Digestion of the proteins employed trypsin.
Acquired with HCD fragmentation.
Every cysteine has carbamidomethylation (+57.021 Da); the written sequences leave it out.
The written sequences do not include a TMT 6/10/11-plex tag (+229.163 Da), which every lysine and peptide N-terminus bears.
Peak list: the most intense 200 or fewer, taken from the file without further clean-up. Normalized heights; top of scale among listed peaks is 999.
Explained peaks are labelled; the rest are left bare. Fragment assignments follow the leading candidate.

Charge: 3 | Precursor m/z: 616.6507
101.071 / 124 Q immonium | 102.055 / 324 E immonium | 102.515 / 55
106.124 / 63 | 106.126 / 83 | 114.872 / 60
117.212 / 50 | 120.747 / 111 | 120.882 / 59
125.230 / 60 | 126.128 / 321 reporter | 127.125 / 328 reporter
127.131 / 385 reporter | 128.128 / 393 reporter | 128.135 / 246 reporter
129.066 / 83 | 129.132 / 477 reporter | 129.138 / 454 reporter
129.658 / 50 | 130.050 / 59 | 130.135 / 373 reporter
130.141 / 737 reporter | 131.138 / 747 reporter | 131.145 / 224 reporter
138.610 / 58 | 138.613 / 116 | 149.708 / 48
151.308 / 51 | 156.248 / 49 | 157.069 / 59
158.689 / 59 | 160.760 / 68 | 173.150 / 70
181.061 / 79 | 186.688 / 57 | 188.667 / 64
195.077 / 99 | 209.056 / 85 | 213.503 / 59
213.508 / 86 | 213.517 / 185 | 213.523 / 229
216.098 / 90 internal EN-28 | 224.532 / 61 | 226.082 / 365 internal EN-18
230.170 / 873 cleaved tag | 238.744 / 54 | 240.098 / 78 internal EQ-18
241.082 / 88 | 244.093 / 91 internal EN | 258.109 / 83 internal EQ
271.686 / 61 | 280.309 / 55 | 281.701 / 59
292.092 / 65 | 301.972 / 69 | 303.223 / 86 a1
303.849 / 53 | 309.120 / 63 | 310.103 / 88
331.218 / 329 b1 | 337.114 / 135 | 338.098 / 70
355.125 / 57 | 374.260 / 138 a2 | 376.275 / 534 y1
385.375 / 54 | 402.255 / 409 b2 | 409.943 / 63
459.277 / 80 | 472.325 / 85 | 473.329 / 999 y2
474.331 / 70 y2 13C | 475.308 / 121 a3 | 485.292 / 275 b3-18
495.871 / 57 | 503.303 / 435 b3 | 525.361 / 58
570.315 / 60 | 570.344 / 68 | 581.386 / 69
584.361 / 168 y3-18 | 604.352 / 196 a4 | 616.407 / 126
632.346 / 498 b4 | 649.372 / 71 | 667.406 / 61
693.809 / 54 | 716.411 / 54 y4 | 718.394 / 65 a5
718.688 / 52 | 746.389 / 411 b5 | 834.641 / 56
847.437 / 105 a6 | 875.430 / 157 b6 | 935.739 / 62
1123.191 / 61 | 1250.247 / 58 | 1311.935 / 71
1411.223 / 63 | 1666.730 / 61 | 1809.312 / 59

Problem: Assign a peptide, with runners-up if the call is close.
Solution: TATENEQENEPK 99%

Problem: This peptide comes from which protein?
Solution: FI01202p (Phs, Q9VUS0), residues 839 to 850.

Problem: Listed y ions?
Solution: y1, y2 and y4.

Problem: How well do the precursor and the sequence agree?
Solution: Theory gives m/z 616.6511; the error is then -0.6 ppm.